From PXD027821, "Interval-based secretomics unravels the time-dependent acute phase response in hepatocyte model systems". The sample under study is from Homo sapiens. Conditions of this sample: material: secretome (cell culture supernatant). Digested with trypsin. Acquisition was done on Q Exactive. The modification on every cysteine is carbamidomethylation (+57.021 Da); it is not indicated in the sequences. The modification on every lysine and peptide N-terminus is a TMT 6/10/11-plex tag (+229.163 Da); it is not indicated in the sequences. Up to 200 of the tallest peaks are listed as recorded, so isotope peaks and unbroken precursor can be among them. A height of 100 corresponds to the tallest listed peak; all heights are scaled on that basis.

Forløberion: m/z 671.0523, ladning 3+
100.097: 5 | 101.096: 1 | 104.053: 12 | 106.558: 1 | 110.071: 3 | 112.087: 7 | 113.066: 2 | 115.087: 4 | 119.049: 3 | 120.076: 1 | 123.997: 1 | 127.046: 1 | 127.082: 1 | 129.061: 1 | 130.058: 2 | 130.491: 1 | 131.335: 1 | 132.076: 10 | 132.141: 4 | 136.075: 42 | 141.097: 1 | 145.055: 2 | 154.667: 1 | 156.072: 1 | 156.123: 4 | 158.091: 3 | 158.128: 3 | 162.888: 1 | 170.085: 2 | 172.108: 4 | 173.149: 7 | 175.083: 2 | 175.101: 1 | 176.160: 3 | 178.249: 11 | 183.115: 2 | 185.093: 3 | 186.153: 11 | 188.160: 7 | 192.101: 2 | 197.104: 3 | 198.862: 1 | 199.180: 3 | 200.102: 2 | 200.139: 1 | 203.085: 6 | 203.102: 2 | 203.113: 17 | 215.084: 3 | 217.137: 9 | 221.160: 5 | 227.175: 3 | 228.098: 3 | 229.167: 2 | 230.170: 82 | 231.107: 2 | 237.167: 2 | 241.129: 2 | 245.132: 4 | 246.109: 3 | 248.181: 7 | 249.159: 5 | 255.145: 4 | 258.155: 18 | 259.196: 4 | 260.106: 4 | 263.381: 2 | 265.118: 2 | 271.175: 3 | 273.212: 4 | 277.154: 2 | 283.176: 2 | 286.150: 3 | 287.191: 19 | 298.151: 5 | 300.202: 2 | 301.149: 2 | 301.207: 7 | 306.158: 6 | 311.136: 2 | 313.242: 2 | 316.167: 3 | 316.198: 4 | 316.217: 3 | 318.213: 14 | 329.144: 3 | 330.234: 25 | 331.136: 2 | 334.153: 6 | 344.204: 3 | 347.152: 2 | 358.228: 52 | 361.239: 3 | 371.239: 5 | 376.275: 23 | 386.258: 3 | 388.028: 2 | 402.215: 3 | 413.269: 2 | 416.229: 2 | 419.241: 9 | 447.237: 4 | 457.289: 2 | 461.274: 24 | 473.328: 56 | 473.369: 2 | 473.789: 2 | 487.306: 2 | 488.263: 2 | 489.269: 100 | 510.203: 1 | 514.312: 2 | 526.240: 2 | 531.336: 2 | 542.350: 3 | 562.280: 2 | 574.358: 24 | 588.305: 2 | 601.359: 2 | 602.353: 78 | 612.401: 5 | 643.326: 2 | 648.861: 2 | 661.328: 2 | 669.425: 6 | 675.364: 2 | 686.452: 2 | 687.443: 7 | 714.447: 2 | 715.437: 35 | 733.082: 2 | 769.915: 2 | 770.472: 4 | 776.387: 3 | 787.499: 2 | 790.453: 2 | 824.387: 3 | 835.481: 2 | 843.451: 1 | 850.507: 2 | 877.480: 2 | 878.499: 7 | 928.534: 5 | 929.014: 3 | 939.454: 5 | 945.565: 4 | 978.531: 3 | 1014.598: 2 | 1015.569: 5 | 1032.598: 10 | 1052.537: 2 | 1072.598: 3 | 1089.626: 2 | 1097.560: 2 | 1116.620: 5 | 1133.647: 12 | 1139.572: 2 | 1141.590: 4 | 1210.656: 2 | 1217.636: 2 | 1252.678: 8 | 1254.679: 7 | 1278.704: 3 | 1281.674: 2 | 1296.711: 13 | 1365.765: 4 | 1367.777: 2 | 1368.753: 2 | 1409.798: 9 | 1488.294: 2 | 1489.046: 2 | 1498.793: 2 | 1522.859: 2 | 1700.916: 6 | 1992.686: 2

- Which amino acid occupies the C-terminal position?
  K, lysine.

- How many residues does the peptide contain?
  Length: 15 residues.

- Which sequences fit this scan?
  GAMIIYTSGTTGRPK (99%)

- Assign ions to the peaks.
  - 376.28: y1
- 473.33: y2
- 237.17: y2^2+
- 686.45: y4
- 787.50: y5
- 945.57: y7
- 1032.60: y8
- 1133.65: y9
- 1296.71: y10
- 648.86: y10^2+
- 1409.80: y11
- 287.19: b1
- 358.23: b2
- 489.27: b3
- 602.35: b4
- 715.44: b5
- 878.50: b6
- 769.92: b13^2+
- 612.40: y3-17
- 669.43: y4-17
- 770.47: y5-17
- 928.53: y7-17
- 1014.60: y8-18
- 1015.57: y8-17
- 1116.62: y9-17
- 1278.70: y10-18
- 259.20: a1
- 330.23: a2
- 461.27: a3
- 574.36: a4
- 687.44: a5
- 850.51: a6
- 185.09: int TT-18
- 199.18: int II-28
- 203.09: int AM
- 203.10: int TT
- 217.14: int MI-28
- 227.18: int II
- 228.10: int TSG-18
- 245.13: int MI
- 246.11: int TSG
- 249.16: int IY-28
- 265.12: int YT
- 277.15: int IY
- 316.17: int AMI
- 104.05: immonium M
- 112.09: immonium R-17
- 136.08: immonium Y
- 230.17: cleaved tag